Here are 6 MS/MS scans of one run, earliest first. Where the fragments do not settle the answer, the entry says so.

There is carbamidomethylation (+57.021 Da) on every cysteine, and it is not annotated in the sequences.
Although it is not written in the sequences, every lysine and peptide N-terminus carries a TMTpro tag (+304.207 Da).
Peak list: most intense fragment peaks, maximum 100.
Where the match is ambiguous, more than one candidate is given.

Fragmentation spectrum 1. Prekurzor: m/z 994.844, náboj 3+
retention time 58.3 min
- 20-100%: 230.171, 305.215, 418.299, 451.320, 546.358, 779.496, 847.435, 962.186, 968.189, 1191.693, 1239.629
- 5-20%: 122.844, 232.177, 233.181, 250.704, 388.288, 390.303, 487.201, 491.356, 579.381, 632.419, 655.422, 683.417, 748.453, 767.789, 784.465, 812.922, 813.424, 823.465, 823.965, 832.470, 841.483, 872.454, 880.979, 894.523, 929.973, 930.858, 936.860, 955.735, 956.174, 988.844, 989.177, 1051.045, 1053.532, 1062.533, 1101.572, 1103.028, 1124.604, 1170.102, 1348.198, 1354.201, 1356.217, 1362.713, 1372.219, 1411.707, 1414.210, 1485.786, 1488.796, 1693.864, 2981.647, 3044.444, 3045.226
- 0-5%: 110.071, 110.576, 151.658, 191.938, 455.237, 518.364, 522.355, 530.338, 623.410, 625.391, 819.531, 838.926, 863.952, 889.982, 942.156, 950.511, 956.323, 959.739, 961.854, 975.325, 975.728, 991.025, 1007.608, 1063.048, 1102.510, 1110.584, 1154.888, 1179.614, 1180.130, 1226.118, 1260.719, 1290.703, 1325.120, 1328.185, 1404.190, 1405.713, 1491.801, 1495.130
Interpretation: LQHTGPADDGATRS[+79.9663]PSIDSIQK (very high)
Bond coverage: 14 of 21 | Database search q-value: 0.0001 | Source protein: Plakophilin-4 (Pkp4, Q68FH0) | Position in protein: 496-517
Fragment matches:
* 451.320 = y1
* 579.381 = y2
* 779.496 = y4
* 894.523 = y5
* 1007.608 = y6
* 1191.693 = y8
* 872.454 = y13++
* 929.973 = y14++
* 418.299 = b1
* 546.358 = b2
* 683.417 = b3
* 784.465 = b4
* 841.483 = b5
* 1124.604 = b8
* 1239.629 = b9
* 812.922 = b13++
* 1260.719 = y9-H3PO4
* 880.979 = y14-H3PO4++
* 1051.045 = y18-H3PO4++
* 1101.572 = y19-H3PO4++
* 1170.102 = y20-H3PO4++
* 1693.864 = b14-H3PO4
* 847.435 = b14-H3PO4++
* 1053.532 = b18-H3PO4++
* 390.303 = a1
* 518.364 = a2
* 655.422 = a3
* 962.186 = precursor-H3PO4+++
* 988.844 = precursor-H2O+++
* 989.177 = precursor-NH3+++
* 110.071 = imm(H)
* 305.215 = whole tag
* 813.424 = b13++ iso1

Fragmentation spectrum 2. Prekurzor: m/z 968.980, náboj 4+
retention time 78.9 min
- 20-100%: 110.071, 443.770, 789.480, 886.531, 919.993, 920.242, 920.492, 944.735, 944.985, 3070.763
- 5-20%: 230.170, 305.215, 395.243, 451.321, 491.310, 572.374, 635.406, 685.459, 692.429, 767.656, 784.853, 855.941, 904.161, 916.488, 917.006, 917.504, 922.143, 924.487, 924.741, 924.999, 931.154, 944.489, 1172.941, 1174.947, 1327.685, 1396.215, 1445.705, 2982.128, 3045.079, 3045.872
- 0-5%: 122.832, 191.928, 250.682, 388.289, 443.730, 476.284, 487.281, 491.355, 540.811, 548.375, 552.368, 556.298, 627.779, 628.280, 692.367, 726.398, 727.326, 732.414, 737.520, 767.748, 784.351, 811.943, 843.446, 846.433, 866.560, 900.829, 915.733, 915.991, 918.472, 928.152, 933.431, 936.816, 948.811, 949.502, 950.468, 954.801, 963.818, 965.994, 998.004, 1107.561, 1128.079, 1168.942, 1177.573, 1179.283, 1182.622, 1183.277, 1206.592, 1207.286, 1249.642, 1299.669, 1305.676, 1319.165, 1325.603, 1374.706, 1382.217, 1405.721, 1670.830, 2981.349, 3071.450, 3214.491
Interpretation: KES[+79.9663]LSES[+79.9663]RDLDGSYDQLTGHPPGPSK (very low) / KES[+79.9663]LS[+79.9663]ESRDLDGSYDQLTGHPPGPSK (very low) / KESLS[+79.9663]ES[+79.9663]RDLDGSYDQLTGHPPGPSK (very low)
The peaks do not settle the modification site.
Fragment matches for the leading candidate:
* 451.321 = y1
* 635.406 = y3
* 692.429 = y4
* 789.480 = y5
* 395.243 = y5++
* 886.531 = y6
* 443.770 = y6++
* 540.811 = y8++
* 784.853 = y25++++
* 737.520 = b1
* 866.560 = b2
* 965.994 = b11-H3PO4++
* 944.489 = precursor-H3PO4++++
* 110.071 = imm(H)
* 305.215 = whole tag
* 944.735 = precursor-H3PO4++++ iso1
* 944.985 = precursor-H3PO4++++ iso2

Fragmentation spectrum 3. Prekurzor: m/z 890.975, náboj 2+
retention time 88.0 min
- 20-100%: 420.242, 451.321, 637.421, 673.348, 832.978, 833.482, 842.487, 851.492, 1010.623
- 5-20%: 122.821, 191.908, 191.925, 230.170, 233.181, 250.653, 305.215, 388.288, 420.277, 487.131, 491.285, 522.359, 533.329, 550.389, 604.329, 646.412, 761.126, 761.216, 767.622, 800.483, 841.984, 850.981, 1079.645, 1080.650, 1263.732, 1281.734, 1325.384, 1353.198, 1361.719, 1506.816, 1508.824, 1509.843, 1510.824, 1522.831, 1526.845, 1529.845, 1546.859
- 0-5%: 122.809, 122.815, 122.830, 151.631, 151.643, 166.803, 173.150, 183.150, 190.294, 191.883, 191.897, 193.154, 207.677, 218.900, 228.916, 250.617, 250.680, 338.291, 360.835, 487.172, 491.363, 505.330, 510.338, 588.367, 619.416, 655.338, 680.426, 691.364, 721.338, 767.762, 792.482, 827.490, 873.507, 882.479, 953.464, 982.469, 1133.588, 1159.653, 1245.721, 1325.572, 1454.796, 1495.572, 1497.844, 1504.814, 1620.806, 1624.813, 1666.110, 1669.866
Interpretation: DPSS[+79.9663]PLYSVK (very high)
Bond coverage: 7 of 9 | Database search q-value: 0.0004
Fragment matches:
* 451.321 = y1
* 550.389 = y2
* 637.421 = y3
* 800.483 = y4
* 1010.623 = y6
* 420.242 = b1
* 604.329 = b3
* 619.416 = y3-H2O
* 1079.645 = y7-H3PO4
* 1263.732 = y9-H3PO4
* 673.348 = b4-H3PO4
* 1133.588 = b8-H3PO4
* 841.984 = precursor-H3PO4++
* 305.215 = whole tag
* 1080.650 = y7-H3PO4 iso1

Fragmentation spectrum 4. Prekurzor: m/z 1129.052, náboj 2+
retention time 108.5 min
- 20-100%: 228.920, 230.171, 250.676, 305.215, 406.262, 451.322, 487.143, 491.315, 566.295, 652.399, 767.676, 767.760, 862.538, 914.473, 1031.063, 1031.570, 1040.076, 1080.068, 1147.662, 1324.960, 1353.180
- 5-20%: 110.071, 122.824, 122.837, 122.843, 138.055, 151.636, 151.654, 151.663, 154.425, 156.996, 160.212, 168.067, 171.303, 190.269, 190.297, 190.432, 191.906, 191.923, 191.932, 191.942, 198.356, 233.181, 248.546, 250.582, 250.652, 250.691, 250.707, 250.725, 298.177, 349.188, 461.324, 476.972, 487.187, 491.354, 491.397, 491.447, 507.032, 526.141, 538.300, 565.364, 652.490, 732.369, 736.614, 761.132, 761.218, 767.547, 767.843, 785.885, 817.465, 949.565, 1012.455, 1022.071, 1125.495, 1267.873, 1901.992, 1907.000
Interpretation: TCPS[+79.9663]LS[+79.9663]PTSPLSNK (very high)
Bond coverage: 8 of 13 | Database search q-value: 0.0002 | Source protein: E3 SUMO-protein ligase PIAS1 (Pias1, O88907) | Position in protein: 480-493
Fragment matches:
* 451.322 = y1
* 565.364 = y2
* 652.399 = y3
* 862.538 = y5
* 949.565 = y6
* 1147.662 = y8
* 406.262 = b1
* 566.295 = b2
* 732.369 = b4-H3PO4
* 1012.455 = b6-H3PO4
* 538.300 = a2
* 1080.068 = precursor-H3PO4++
* 298.177 = internal SPL
* 305.215 = whole tag

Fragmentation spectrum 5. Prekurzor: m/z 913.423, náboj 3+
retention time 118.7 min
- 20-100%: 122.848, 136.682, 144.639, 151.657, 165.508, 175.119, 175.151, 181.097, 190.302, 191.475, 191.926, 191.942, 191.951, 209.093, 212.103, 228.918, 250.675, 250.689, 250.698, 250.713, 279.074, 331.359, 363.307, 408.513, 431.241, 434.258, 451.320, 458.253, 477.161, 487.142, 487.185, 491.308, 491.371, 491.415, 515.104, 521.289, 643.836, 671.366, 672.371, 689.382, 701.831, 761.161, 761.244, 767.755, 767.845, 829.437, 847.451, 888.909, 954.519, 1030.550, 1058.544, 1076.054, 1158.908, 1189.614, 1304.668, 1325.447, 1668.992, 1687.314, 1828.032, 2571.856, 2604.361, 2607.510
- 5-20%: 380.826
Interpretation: ESPAGTPNPT[+79.9663]PPSS[+79.9663]PSVGGVPWR (moderate) / ESPAGTPNPT[+79.9663]PPS[+79.9663]SPSVGGVPWR (very low)
The peaks do not settle the modification site.
Source protein: Serine/threonine-protein kinase BRSK2 (Brsk2, Q69Z98) | Position in protein: 455-477
Fragment matches for the leading candidate:
* 175.119 = y1
* 458.253 = y3
* 671.366 = y6
* 954.519 = y9
* 701.831 = y13++
* 434.258 = b1
* 521.289 = b2
* 689.382 = b4
* 847.451 = b6
* 1058.544 = b8
* 1304.668 = y13-H3PO4
* 829.437 = b6-H2O
* 1030.550 = a8

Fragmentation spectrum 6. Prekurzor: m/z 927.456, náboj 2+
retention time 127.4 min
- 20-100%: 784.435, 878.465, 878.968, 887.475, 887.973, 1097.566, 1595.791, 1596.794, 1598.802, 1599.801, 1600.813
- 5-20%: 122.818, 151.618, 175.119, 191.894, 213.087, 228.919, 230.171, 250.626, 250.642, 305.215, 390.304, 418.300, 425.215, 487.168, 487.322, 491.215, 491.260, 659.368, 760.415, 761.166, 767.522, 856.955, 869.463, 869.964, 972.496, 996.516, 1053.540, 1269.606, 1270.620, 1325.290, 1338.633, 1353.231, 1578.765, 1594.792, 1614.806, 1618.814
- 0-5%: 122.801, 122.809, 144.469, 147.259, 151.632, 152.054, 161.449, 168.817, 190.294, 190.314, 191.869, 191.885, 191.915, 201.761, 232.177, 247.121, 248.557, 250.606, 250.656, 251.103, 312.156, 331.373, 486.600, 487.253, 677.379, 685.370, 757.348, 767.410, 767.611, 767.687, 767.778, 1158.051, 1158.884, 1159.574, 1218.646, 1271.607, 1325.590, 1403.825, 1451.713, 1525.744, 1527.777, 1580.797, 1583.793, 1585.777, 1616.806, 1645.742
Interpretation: LS[+79.9663]GDTPDVFISYR (very high)
Bond coverage: 8 of 12 | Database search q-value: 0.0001 | Source protein: NAD(+) hydrolase SARM1 (Sarm1, Q6PDS3) | Position in protein: 557-569
Fragment matches:
* 175.119 = y1
* 425.215 = y3
* 685.370 = y5
* 784.435 = y6
* 996.516 = y8
* 1097.566 = y9
* 1269.606 = y11
* 418.300 = b1
* 757.348 = b4
* 767.410 = y6-NH3
* 1338.633 = y12-H3PO4
* 487.322 = b2-H3PO4
* 659.368 = b4-H3PO4
* 760.415 = b5-H3PO4
* 972.496 = b7-H3PO4
* 1218.646 = b9-H3PO4
* 390.304 = a1
* 878.465 = precursor-H3PO4++
* 312.156 = internal PDV
* 305.215 = whole tag
* 878.968 = precursor-H3PO4++ iso1

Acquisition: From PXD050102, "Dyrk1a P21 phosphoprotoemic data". Species: Mus musculus. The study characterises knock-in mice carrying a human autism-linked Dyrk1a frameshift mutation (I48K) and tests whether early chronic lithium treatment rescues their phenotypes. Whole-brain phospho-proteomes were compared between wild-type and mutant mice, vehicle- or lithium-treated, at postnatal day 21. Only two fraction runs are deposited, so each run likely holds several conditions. The enzyme used for digestion was trypsin. Instrument: Orbitrap Fusion; fragmentation: HCD.